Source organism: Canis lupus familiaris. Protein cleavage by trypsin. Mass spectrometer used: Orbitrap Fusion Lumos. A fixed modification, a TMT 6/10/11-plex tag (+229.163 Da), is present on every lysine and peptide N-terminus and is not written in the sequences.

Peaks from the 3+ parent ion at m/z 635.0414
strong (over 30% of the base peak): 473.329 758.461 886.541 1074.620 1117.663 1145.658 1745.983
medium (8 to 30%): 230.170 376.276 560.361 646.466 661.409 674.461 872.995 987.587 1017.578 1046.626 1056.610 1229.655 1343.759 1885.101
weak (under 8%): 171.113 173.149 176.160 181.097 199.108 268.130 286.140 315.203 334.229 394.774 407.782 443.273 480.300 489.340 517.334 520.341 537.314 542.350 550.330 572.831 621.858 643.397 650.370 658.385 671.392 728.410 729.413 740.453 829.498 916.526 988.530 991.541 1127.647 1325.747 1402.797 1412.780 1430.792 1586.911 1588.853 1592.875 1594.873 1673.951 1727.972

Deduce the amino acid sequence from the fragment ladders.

The precursor ion (m/z 635.0414, charge 3+) has a neutral mass of 1902.102 Da.

y series read C-terminus first; origin at water plus a proton (19.018):
y1 376.276: +357.258 = K(+229.16)
y2 473.329: +97.053 = P
y3 560.361: +87.032 = S
y4 661.409: +101.048 = T
y5 758.461: +97.052 = P
y6 829.498: +71.037 = A
y7 916.526: +87.028 = S
y8 1017.578: +101.052 = T
y10 1229.655: +212.077 = possibly D + P (order not shown)
y11 1586.911: +357.256 = K(+229.16)
Last y -> MH+ (whole peptide): 316.20 = S with the terminal +229.16

b series (read from the N-terminus; start 1.007, a proton):
b2 674.461: +673.454 = possibly K(+229.16) + S, after taking off the terminal +229.16 (order not shown)
b4 886.541: +212.080 = possibly D + P (order not shown)
b5 987.587: +101.046 = T
b6 1074.620: +87.033 = S
b7 1145.658: +71.038 = A
b9 1343.759: +198.101 = possibly P + T (order not shown)
b10 1430.792: +87.033 = S
Mass difference, last b ion to MH+ minus H2O: 454.31 = possibly K(+229.16) + P (order not shown)

That gives SK(212.080 Da)TSAPTSPK; these steps do not settle the rest.

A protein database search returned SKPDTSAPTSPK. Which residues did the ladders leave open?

212.080: PD, 212.080 by calculation
Calculated mass 1902.103 Da; observed 1902.102 Da.

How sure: 99%
Marked peaks: 886.54 b4; 473.33 y2; 758.46 y5; 1145.66 b7; 1074.62 b6; 1117.66 a7; 560.36 y3; 230.17 tag ion; 1046.63 a6; 661.41 y4; 1017.58 y8; 674.46 b2; 987.59 b5; 376.28 y1; 646.47 a2; 1056.61 b6-H2O; 1343.76 b9; 1229.66 y10; 829.50 y6; 1127.65 b7-H2O; 1430.79 b10; 1412.78 b10-H2O; 916.53 y7; 268.13 int PTS-H2O; 621.86 b8++; 1325.75 b9-H2O; 171.11 int PT-CO; 199.11 int PT; 542.35 y3-H2O; 1402.80 a10; 671.39 int KPDT; 740.45 y5-H2O; 181.10 int PT-H2O; 1586.91 y11; 643.40 y4-H2O; 286.14 int PTS